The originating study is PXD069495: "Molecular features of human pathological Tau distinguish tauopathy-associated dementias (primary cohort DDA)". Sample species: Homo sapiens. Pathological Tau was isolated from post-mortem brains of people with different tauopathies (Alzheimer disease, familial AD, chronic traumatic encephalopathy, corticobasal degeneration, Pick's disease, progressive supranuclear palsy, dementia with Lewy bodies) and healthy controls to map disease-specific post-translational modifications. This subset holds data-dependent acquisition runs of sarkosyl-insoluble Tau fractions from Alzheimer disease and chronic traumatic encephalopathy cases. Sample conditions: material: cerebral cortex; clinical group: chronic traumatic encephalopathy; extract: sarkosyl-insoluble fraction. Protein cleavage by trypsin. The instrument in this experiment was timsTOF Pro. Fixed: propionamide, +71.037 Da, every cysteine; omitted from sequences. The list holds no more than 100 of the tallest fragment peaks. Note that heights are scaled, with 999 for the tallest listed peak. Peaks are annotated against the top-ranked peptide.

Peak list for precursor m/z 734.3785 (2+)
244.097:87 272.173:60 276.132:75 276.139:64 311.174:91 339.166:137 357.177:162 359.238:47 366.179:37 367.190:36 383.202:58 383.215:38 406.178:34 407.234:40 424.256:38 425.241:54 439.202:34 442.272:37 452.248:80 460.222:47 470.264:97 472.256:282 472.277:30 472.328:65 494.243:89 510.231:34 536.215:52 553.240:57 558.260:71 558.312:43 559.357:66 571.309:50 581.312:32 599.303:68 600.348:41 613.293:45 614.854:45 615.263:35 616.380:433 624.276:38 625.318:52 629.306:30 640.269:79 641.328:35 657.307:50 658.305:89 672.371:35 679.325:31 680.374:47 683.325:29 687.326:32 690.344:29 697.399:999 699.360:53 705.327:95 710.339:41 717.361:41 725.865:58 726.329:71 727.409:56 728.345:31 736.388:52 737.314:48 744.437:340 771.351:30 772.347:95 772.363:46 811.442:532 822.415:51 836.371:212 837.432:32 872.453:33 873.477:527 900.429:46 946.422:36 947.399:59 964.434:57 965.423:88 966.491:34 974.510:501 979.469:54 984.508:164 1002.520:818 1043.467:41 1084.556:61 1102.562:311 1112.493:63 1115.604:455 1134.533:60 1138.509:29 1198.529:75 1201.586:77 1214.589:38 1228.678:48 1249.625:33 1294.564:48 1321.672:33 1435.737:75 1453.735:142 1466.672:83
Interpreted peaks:
  272.173 y2
  366.179 b3
  383.202 y3-17
  494.243 b4
  510.231 int AFQY
  553.240 int FQYN
  600.348 y5
  625.318 y10^2
  629.306 a5
  640.269 b5-17
  657.307 b5
  680.374 y6-17
  697.399 y6
  725.865 precursor-17^2
  771.351 b6
  811.442 y7
  974.510 y8
  1084.556 y9-18
  1102.562 y9
  1249.625 y10
Leading candidate: FAFQYNPSLQPR (confidence 99%)
Mods: none
Molecular formula: C69H98N18O18
Calculated monoisotopic mass: 1466.7306 Da
Mass error: +8.0 ppm
Share of listed intensity explained: 30%
Bond coverage: 7 of 11
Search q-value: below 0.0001
Source protein: Neurofibromin (NF1, P21359)
Order taken from the database: F1-A2, S8-Q10, P11-R12